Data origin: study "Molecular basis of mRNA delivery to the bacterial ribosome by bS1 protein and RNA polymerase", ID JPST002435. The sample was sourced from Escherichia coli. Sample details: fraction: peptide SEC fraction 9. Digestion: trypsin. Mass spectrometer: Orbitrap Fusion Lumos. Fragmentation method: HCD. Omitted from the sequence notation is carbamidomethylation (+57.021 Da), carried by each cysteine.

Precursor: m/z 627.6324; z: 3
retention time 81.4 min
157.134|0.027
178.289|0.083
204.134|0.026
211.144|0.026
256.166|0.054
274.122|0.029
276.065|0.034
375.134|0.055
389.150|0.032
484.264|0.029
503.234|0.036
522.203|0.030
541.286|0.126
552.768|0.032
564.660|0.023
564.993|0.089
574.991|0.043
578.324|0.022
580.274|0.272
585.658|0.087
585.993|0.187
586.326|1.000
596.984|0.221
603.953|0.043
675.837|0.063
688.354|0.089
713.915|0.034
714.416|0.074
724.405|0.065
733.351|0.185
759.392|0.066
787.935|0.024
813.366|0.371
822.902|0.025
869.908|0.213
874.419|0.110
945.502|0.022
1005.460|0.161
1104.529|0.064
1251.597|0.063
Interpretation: AALCDVFVMDAFGTAHR (99%)
Chemical formula: C82H125N23O24S2; Precursor error: +2.4 ppm; Explained intensity: 49%; Bonds covered: 13 of 16; Protein match: Phosphoglycerate kinase (pgk, Q8XD03); Observed mass: 1879.875 Da; Cleavage: one end was not made by the enzyme; Residues whose order the peaks leave open: T14-R17
Fragment annotation: 256.166 (b3), 375.134 (internal CDV), 389.150 (internal LCD), 484.264 (y4), 503.234 (y9++), 522.203 (internal CDVF), 541.286 (y5), 552.768 (y10++), 580.274 (y15+++), 603.953 (y16+++), 675.837 (y12++), 688.354 (y6), 733.351 (y13++), 759.392 (y7), 813.366 (y14++), 869.908 (y15++), 874.419 (y8), 1005.460 (y9), 1104.529 (y10), 1251.597 (y11)